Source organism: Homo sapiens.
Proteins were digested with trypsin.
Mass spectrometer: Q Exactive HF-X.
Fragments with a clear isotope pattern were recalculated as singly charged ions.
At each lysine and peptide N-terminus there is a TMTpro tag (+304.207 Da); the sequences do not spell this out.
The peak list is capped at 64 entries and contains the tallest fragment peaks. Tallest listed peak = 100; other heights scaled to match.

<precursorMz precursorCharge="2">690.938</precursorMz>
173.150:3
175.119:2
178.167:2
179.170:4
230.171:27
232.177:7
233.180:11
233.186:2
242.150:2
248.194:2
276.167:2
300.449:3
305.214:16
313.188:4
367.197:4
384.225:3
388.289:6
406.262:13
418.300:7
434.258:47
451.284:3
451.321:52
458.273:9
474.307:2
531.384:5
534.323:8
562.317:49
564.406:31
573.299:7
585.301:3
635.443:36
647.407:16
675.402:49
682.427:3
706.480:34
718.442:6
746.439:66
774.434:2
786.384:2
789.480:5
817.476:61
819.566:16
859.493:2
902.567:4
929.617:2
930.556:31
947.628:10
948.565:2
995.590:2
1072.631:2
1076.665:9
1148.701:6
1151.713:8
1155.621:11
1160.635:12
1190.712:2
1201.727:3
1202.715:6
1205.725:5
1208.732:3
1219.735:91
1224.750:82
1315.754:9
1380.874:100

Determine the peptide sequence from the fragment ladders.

The precursor has m/z 690.938 and charge 2+, which gives a neutral mass of 1379.861 Da.

y ladder, starting at 19.018 for water plus a proton, read from the C-terminus:
y1 451.321: +432.303 = K(+304.21)
y2 564.406: +113.085 = L/I
y3 635.443: +71.037 = A
y4 706.480: +71.037 = A
y5 819.566: +113.086 = L/I
y6 947.628: +128.062 = Q
MH+ - last y ion: 433.24 = E with the terminal +304.21

b ladder (N-terminus first), start = proton (1.007):
b1 434.258: +433.251 = E with the terminal +304.21
b2 562.317: +128.059 = Q
b3 675.402: +113.085 = L/I
b4 746.439: +71.037 = A
b5 817.476: +71.037 = A
b6 930.556: +113.080 = L/I
Last b ion to MH+ minus water: 432.30 = K(+304.21)

Matched to EQLAALK, 1379.863 Da calc. Caveat: nothing in these steps tells L from I.

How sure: secure
Assigned peaks: 242.150 -> internal QL; 305.214 -> tag ion; 313.188 -> internal QLA; 384.225 -> internal QLAA; 406.262 -> a1; 434.258 -> b1; 451.321 -> y1; 534.323 -> a2; 562.317 -> b2; 564.406 -> y2; 635.443 -> y3; 647.407 -> a3; 675.402 -> b3; 682.427 -> precursor-NH3++; 706.480 -> y4; 718.442 -> a4; 746.439 -> b4; 789.480 -> a5; 817.476 -> b5; 819.566 -> y5; 902.567 -> a6; 930.556 -> b6; 947.628 -> y6; 1380.874 -> precursor